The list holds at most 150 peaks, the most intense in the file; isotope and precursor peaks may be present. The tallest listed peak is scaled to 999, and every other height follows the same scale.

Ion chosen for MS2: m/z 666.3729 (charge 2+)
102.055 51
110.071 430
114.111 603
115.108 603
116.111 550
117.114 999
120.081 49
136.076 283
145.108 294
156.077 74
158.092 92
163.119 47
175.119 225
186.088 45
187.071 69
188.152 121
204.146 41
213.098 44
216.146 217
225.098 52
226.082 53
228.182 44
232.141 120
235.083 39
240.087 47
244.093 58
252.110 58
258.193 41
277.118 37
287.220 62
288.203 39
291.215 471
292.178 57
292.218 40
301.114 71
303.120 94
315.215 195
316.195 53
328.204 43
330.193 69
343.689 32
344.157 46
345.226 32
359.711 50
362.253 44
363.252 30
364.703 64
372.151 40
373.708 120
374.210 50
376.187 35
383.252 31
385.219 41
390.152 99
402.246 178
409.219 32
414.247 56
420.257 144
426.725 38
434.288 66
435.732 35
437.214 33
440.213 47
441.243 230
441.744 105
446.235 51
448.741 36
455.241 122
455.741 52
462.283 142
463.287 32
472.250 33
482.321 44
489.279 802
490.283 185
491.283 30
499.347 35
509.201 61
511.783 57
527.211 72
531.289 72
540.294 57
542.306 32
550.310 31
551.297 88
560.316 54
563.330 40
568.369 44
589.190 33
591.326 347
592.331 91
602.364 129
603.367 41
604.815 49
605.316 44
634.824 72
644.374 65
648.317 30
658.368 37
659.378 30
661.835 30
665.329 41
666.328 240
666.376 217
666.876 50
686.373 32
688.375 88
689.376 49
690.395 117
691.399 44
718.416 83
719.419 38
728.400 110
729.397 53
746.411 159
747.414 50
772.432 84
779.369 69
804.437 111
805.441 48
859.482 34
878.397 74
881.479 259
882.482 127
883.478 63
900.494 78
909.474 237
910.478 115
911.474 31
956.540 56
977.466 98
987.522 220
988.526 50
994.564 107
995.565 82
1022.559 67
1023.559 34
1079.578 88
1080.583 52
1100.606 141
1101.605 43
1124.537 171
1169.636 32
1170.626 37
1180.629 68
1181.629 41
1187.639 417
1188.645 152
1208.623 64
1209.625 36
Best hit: [+144.1021]-SLSQQIENIR
Estimated probability: 90%
Other possibilities: n/a
Mods: an iTRAQ 4-plex tag on the N-terminus
Chemical formula: C53[13C]3H98N17[15N]O19
Calculated mass: 1330.7327 Da
Error: -1.1 ppm
Bond coverage: 9 of 9
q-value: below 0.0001
Protein: Collagen alpha-1(I) chain (Col1a1, P11087)
Protein's organism: Mus musculus
Observed mass: 1330.731 Da
Peak assignments:
175.119 → y1
288.203 → y2
402.246 → y3
531.289 → y4
644.374 → y5
772.432 → y6
900.494 → y7
987.522 → y8
1100.606 → y9
232.141 → b1
345.226 → b2
560.316 → b4
688.375 → b5
158.092 → y1-NH3
385.219 → y3-NH3
414.247 → b3-H2O
542.306 → b4-H2O
204.146 → a1
666.376 → precursor^2+
102.055 → Imm-E
145.108 → intact tag
114.111 → reporter
115.108 → reporter
116.111 → reporter
117.114 → reporter
666.876 → precursor^2+ M+1
689.376 → b5 M+1
988.526 → y8 M+1
1101.605 → y9 M+1

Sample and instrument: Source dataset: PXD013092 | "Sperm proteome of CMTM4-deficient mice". The sample was taken from Mus musculus. Experimental condition: material: sperm; itraq mix: Cmtm4 knockout and wild type. Proteins were proteolysed with trypsin. The mass spectrometer was Q Exactive.